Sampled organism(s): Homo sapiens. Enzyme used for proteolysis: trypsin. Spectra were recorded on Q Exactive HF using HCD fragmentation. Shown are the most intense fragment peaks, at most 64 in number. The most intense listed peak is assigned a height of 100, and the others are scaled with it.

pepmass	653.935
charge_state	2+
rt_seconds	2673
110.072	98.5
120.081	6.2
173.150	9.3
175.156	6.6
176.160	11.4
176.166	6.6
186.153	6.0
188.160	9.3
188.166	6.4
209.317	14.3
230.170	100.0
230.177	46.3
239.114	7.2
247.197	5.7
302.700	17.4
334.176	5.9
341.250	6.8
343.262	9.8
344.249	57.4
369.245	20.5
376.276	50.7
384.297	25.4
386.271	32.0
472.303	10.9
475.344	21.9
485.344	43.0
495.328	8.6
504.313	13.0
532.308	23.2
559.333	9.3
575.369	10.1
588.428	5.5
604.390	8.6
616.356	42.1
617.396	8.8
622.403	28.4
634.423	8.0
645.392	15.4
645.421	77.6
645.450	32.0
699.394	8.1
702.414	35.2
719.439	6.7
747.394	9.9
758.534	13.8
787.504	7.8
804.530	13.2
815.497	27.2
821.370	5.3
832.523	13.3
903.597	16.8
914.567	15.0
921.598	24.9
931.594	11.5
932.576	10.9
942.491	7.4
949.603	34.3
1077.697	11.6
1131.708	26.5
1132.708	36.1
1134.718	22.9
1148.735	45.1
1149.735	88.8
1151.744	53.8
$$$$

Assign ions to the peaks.
y1 = 376.276, y2 = 475.344, y3 = 588.428, y4 = 645.450, y5 = 758.534, y6 = 921.598, b1 = 386.271, b4 = 719.439, b5 = 832.523, b6 = 931.594, b2-NH3 = 532.308, b3-NH3 = 645.392, b4-NH3 = 702.414, b5-NH3 = 815.497, b6-NH3 = 914.567, a3 = 634.423, a5 = 804.530, a6 = 903.597, parent-NH3²⁺ = 645.421, int(YIG) = 334.176, whole tag = 230.170

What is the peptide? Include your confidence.
(+229.16)-RYIGIVK(+229.16)
How sure: secure